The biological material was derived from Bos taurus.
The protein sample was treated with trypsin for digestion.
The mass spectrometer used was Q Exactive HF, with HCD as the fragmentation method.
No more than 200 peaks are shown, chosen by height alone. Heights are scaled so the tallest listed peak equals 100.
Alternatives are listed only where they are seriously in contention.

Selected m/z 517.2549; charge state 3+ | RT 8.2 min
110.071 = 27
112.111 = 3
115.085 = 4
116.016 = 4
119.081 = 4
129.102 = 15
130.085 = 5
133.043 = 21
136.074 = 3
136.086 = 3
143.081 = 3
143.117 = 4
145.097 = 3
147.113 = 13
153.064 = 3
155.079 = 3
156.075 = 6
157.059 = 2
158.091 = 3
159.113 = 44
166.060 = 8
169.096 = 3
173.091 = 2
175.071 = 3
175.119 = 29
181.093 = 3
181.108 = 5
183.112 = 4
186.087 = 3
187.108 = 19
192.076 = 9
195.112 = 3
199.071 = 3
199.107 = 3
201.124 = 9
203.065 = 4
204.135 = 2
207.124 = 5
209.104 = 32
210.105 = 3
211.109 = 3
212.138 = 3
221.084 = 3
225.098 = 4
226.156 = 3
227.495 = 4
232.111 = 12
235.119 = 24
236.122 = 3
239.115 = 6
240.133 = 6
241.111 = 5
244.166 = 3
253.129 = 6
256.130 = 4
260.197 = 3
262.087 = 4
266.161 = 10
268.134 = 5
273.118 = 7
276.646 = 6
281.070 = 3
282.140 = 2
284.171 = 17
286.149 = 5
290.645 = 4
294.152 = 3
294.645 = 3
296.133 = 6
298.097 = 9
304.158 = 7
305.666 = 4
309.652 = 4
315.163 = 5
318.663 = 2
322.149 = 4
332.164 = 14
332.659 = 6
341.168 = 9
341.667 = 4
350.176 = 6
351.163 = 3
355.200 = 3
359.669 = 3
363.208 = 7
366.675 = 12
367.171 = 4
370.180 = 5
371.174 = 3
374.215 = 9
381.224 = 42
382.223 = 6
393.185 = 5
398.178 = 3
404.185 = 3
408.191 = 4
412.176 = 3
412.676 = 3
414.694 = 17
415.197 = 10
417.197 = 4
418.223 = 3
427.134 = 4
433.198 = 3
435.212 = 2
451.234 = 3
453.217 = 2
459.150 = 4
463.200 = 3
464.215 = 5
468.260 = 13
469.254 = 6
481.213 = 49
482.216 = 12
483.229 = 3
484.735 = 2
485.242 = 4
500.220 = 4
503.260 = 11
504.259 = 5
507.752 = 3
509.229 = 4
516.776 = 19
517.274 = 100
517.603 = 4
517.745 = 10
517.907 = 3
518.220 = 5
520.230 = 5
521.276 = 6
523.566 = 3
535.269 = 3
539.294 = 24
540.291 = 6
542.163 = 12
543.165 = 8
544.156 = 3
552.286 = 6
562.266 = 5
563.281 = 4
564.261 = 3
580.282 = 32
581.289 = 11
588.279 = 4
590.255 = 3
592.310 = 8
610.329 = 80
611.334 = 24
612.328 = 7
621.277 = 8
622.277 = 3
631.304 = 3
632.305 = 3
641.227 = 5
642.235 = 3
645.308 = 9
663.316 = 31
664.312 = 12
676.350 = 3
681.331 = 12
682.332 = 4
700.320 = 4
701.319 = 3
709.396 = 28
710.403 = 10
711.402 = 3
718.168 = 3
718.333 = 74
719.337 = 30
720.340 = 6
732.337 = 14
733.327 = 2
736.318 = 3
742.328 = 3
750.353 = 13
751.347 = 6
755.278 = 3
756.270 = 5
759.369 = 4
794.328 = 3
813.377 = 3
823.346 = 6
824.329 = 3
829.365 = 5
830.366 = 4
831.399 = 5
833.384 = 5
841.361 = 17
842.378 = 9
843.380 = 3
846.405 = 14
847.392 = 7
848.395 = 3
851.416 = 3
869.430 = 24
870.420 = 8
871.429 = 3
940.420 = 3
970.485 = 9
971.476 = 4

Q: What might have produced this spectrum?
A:
1) AHSGQVTC[Carbamidomethyl]VAASPHK - 99%

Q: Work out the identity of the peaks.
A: 110.071 = imm H, 115.085 = AA-28 internal, 129.102 = y1-18, 130.085 = y1-17, 133.043 = imm C(cam), 143.081 = AA internal, 147.113 = y1, 158.091 = GQ-28 internal, 181.108 = a2, 183.112 = VT-18 internal, 186.087 = GQ internal, 201.124 = VT internal, 207.124 = PH-28 internal, 209.104 = b2, 225.098 = HS internal, 235.119 = PH internal, 236.122 = PH internal iso1, 241.111 = b5^2+, 256.130 = ASP internal, 262.087 = TC[Carbamidomethyl] internal, 266.161 = y2-18, 273.118 = SGQ internal, 284.171 = y2, 290.645 = b6^2+, 296.133 = b3, 305.666 = y6^2+, 322.149 = SPH internal, 332.164 = b7-18^2+, 332.659 = b7-17^2+, 341.168 = b7^2+, 341.667 = b7^2+ iso1, 355.200 = y7^2+, 381.224 = y3, 393.185 = ASPH internal, 412.176 = b8-18^2+, 412.676 = b8-18^2+ iso1, 435.212 = y8^2+, 451.234 = y4-17, 453.217 = a5, 463.200 = b5-18, 468.260 = y4, 481.213 = b5, 482.216 = b5 iso1, 521.276 = y5-18, 535.269 = y10^2+, 539.294 = y5, 552.286 = a6, 562.266 = b6-18, 580.282 = b6, 581.289 = b6 iso1, 610.329 = y6, 611.334 = y6 iso1, 663.316 = b7-18, 681.331 = b7, 682.332 = b7 iso1, 709.396 = y7, 710.403 = y7 iso1, 711.402 = y7 iso2, 823.346 = b8-18, 824.329 = b8-17, 841.361 = b8, 851.416 = y8-18, 869.430 = y8, 940.420 = b9, 970.485 = y9

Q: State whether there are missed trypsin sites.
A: None were missed.

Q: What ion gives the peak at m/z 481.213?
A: The signal at m/z 481.213 is annotated b5: the first 5 residues (AHSGQ), charge 1+.

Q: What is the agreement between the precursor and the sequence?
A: The calculated value is m/z 517.2562, and the resulting error is -2.5 ppm.